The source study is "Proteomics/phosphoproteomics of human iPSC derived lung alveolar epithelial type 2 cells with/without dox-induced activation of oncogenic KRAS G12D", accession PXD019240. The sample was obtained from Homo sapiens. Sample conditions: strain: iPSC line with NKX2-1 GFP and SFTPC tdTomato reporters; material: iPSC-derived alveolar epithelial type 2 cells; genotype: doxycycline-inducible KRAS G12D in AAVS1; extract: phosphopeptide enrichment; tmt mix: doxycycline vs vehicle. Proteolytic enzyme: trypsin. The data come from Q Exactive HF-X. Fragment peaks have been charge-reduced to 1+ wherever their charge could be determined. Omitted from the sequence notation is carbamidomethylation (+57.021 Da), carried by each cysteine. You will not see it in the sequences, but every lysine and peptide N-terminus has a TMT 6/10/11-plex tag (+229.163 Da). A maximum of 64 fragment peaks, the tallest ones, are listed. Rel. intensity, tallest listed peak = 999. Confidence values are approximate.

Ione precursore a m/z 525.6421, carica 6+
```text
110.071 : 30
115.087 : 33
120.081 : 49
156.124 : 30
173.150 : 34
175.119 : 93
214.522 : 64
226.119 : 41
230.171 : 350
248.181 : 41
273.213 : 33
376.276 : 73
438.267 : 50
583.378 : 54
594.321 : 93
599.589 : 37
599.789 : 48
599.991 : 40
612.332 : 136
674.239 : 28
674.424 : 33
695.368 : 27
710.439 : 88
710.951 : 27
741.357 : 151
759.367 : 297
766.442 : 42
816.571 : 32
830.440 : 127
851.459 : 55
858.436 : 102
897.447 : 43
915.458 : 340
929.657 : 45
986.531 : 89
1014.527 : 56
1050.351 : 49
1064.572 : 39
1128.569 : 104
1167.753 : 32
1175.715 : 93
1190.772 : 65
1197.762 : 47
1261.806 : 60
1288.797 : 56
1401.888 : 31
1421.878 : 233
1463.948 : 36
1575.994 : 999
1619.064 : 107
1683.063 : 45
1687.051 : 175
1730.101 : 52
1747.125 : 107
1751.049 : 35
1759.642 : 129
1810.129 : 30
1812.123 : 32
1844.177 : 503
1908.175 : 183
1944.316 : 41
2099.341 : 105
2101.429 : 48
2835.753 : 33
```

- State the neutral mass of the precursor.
  3147.809 Da, obtained as 6 × (m/z − 1.00728).

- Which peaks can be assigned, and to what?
  376.276	y1
1683.063	y9
1908.175	y11
674.424	y12^3+
438.267	b2
612.332	b4
759.367	b5
858.436	b6
915.458	b7
1014.527	b8
1128.569	b9
816.571	y3-CH4SO
929.657	y4-CH4SO
1190.772	y7-CH4SO
1261.806	y8-CH4SO
1619.064	y9-CH4SO
1747.125	y10-CH4SO
1844.177	y11-CH4SO
594.321	b4-H2O
695.368	b5-CH4SO
741.357	b5-H2O
851.459	b7-CH4SO
897.447	b7-H2O
1064.572	b9-CH4SO
273.213	a1
830.440	a6
986.531	a8
583.378	int PQK
110.071	immonium H
120.081	immonium F
230.171	whole tag

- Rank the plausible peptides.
  AHSSM(ox)VGVNLPQKAGGFLM(ox)KK (very strong)

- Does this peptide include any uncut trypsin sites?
  Number missed: 2, directly after K13 and K20.

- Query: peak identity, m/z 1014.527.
  Ion b8 is the peak at m/z 1014.527: the first 8 residues (AHSSMVGV), charge 1+.